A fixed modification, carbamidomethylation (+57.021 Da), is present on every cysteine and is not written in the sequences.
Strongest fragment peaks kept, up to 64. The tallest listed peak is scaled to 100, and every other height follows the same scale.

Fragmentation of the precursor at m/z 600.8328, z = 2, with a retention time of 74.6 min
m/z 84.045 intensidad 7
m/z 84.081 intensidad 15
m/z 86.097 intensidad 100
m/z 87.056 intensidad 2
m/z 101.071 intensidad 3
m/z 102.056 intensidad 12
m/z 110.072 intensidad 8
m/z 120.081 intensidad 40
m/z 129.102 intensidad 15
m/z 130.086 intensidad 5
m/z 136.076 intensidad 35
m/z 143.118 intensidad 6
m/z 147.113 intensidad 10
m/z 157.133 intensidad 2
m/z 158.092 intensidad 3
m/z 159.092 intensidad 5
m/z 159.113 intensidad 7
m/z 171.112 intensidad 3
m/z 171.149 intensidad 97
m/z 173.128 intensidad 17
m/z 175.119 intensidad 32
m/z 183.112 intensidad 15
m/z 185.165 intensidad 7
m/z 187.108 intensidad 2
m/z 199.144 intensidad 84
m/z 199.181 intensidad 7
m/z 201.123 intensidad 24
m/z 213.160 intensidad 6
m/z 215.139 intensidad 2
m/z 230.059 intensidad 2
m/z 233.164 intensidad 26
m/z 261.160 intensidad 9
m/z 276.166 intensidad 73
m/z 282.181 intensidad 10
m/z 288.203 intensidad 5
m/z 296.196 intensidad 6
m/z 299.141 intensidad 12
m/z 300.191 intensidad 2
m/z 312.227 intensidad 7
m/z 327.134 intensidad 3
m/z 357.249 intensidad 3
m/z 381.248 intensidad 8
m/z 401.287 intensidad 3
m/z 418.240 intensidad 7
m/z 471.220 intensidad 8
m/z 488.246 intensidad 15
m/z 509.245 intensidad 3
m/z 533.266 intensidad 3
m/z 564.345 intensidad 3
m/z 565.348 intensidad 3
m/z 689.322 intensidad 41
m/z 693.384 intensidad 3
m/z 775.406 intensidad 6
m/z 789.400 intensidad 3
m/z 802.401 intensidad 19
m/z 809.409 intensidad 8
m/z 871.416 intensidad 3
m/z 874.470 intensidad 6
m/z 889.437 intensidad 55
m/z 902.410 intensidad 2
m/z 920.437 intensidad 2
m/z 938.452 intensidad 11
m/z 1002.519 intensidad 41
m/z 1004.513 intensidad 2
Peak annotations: 175.119 (y1), 276.166 (y2), 488.246 (y4), 689.322 (y6), 802.401 (y7), 889.437 (y8), 1002.519 (y9), 199.144 (b2), 312.227 (b3), 158.092 (y1-NH3), 471.220 (y4-NH3), 381.248 (b4-H2O), 171.149 (a2), 173.128 (internal LS-CO), 183.112 (internal LS-H2O), 185.165 (internal VL-CO), 201.123 (internal LS), 213.160 (internal VL), 282.181 (internal VLS-H2O), 300.191 (internal VLS), 86.097 (imm(L/I)), 87.056 (imm(N))
Top candidate: VVLSLSNPDTR
Match confidence: 0.99
Modified residues: none
Molecular formula: C51H89N15O18
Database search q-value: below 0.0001
Precursor neutral mass: 1199.651 Da
Residues the ladder does not order: S6-N7, P8-D9

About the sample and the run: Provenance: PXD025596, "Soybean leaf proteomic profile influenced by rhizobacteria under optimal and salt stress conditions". Sample species: Glycine max. Soybean seeds were inoculated with the rhizobacteria Rhizobium sp. SL42, Hydrogenophaga sp. SL48, or both, with or without Bradyrhizobium japonicum, and grown under optimal or 150 mM NaCl conditions. Leaf proteomes were compared between inoculated and control plants to study growth promotion and salt stress responses. Recorded for this sample: material: leaf; setting: growth chamber, vermiculite; time: 28 days after planting. The peptides come from proteins digested with trypsin. Spectra were acquired on Q Exactive HF.